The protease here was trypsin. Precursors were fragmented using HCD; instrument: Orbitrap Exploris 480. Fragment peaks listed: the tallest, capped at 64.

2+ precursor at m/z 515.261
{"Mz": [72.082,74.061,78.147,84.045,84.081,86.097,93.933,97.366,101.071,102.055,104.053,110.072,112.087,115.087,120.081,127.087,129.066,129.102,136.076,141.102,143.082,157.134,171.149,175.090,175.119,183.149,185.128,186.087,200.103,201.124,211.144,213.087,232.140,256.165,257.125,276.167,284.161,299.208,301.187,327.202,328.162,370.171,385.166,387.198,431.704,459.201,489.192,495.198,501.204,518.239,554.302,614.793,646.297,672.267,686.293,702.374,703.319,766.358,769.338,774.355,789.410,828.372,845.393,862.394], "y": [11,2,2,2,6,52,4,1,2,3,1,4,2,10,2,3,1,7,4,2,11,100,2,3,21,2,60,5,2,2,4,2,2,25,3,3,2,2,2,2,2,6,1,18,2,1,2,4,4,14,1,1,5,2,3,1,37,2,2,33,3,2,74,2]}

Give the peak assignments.
ion	m/z
y1 +R	175.119
y3 +PD	387.198
y4 +M	518.239
y5 +Q	646.297
y6 +G	703.319
y7 +A	774.355
y8 +A	845.393
b2 +AI	185.128
b3 +A	256.165
b4 +A	327.202
y3-NH3	370.171
y6-NH3	686.293
y8-NH3	828.372
a2	157.134
a4	299.208
int AA-CO	115.087
int AG	129.066
int AA	143.082
int GQ	186.087
int AAG	200.103
int PD	213.087
int AGQ	257.125
int AAGQ	328.162
imm. Q-NH3	84.045
imm. L/I	86.097
imm. Q	101.071
imm. M	104.053
imm. R-NH3	112.087

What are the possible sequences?
#1 AIAAGQMPDR (0.99)

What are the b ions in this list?
b2, b3 and b4.

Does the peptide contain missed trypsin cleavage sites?
There are none.

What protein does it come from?
Pyruvate, phosphate dikinase (Pden_0541, A1AZF9), residues 54 to 63.